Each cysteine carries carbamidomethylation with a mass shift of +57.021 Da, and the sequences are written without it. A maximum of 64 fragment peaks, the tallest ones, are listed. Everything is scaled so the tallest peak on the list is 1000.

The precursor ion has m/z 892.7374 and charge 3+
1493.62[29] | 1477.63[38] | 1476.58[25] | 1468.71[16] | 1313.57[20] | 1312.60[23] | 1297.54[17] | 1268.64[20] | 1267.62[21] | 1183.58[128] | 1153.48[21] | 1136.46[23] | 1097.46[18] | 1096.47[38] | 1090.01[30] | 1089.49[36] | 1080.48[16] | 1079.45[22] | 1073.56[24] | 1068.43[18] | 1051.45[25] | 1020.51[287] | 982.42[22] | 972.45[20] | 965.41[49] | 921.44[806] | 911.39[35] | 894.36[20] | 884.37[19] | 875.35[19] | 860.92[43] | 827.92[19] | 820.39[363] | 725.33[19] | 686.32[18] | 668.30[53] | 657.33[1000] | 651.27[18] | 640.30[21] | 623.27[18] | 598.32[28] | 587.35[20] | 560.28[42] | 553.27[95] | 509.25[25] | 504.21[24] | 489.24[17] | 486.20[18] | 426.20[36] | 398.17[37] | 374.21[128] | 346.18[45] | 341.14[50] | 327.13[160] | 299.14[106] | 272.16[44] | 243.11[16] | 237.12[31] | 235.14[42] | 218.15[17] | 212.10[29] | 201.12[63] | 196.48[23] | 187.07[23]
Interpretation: YYVNQGGEANGPGGEYVTYPADQAR
Confidence: secure, 99%
Mass error: +0.6 ppm | Intensity explained: 81% | Protein match: SH3 domain-containing protein (SMACR_02844, A0A8S8ZX41) | Position in protein: 227-251 | Taxon: Sordaria macrospora | Neutral mass: 2675.190 Da
Peak assignments: 374.21 y3 | 489.24 y4 | 560.28 y5 | 657.33 y6 | 820.39 y7 | 921.44 y8 | 1020.51 y9 | 1183.58 y10 | 1312.60 y11 | 327.13 b2 | 426.20 b3 | 668.30 b5 | 725.33 b6 | 911.39 b8 | 982.42 b9 | 1096.47 b10 | 1153.48 b11 | 1493.62 b15 | 640.30 y6-NH3 | 651.27 b5-NH3 | 894.36 b8-NH3 | 965.41 b9-NH3 | 1079.45 b10-NH3 | 1136.46 b11-NH3 | 1476.58 b15-NH3 | 299.14 a2 | 187.07 internal GE | 201.12 internal VT | 212.10 internal GPG | 243.11 internal NQ | 341.14 internal PGGE | 504.21 internal PGGEY

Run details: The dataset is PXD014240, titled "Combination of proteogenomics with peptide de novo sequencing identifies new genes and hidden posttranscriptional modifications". The sample was obtained from Sordaria macrospora. Sample details: strain: R19027 (wild type); genotype: wild type; genome: PRJNA391581; material: mycelium; time: 7 days; medium: BMM liquid medium; method: trypsin digestion, pH 8. The protein sample was treated with trypsin for digestion.